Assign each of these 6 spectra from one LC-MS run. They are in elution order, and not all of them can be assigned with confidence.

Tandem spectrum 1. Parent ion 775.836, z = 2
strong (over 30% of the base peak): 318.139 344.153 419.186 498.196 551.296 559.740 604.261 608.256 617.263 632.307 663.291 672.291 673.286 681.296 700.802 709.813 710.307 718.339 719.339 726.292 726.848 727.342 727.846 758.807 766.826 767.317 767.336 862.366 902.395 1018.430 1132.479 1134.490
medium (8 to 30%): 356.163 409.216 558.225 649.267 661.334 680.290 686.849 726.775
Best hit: unknown

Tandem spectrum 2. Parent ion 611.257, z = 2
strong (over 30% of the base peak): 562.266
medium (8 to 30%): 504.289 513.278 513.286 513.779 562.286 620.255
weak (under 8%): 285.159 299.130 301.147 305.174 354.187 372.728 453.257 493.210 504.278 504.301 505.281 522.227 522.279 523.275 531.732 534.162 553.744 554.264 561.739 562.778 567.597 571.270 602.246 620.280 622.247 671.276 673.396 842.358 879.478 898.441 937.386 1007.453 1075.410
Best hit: unidentified

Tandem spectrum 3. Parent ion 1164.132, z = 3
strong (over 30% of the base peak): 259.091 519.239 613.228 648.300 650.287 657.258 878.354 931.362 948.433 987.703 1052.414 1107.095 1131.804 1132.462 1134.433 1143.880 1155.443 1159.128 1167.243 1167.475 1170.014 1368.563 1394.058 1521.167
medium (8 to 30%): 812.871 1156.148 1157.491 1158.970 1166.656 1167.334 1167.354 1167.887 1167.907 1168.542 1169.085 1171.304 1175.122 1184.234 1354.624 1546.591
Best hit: no confident match

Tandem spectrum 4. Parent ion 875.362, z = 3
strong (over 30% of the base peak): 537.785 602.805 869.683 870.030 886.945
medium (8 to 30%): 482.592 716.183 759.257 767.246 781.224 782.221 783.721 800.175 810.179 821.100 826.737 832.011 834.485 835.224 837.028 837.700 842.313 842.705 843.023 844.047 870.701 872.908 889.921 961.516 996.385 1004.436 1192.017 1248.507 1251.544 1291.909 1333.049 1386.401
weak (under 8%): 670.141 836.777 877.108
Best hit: not identified

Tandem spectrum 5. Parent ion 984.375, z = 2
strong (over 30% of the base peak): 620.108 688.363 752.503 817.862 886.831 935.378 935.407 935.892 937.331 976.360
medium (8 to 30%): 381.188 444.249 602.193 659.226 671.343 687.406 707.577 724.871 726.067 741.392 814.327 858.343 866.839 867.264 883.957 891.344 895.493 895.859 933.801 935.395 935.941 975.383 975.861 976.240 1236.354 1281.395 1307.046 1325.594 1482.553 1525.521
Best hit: unidentified

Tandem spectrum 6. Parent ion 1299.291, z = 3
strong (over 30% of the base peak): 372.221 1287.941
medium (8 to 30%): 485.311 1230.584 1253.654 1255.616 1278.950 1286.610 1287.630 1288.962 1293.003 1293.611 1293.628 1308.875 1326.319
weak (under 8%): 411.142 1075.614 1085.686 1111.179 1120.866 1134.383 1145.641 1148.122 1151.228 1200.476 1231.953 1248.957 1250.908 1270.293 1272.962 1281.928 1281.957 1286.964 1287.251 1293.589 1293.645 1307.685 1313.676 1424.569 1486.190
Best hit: unidentified

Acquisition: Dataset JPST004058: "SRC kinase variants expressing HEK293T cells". The specimen is from Homo sapiens. Conditions of this sample: strain: HEK293T; material: cell lysate; extract: TiO2 phosphopeptide enrichment. Digested with trypsin.